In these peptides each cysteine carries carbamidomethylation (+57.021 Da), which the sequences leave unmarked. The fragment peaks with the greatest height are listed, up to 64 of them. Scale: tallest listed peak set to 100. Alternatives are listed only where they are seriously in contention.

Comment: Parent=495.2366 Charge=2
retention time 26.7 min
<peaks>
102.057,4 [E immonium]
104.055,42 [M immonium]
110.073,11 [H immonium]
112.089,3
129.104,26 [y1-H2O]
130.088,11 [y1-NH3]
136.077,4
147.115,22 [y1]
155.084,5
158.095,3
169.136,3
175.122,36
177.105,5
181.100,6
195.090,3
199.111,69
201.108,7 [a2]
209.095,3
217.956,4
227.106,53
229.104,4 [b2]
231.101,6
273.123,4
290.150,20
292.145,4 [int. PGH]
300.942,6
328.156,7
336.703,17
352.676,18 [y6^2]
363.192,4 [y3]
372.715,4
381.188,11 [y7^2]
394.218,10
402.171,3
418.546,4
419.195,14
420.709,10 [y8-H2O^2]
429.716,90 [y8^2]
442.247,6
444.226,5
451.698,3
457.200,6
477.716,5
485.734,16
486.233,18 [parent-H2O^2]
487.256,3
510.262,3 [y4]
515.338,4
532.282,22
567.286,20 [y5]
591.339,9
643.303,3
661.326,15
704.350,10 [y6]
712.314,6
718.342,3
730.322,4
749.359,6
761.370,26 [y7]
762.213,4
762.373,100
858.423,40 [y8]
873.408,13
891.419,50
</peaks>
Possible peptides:
  MPGHGFSEK [almost certain]
Monoisotopic mass: 988.4437 Da
Precursor mass error: +15.1 ppm
Bond coverage: 7 of 8
Precursor neutral mass: 988.459 Da

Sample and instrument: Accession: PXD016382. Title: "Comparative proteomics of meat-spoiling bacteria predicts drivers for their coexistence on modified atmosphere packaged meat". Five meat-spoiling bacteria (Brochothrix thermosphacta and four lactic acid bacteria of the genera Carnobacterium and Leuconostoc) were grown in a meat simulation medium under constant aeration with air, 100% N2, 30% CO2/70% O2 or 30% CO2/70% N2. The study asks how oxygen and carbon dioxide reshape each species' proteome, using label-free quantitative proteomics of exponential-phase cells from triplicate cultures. Proteins were digested with trypsin. The peptide ions were fragmented by HCD; the mass spectrometer was Q Exactive HF-X.